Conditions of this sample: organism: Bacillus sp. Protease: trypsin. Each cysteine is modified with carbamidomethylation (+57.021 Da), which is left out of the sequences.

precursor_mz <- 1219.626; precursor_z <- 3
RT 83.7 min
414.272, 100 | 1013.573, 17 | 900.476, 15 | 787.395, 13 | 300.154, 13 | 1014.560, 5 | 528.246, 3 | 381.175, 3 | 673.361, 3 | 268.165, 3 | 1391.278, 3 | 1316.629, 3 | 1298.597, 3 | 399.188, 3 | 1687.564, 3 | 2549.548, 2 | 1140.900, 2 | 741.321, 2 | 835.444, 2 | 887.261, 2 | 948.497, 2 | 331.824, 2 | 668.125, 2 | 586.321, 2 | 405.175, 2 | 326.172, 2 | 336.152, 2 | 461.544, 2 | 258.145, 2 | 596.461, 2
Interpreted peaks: y4 414.272, y6 +GD 586.321, y7 +S 673.361, y8 +N 787.395, y9 +L 900.476, y10 +L 1013.573, b11 1316.629, b4-H2O 399.188, b11-H2O 1298.597, int PGI 268.165, int IAD 300.154, int FQE 405.175
Best hit: ESVTFTDFFELLIADLFQEEGLVLLNSGDPGIK
How sure: uncertain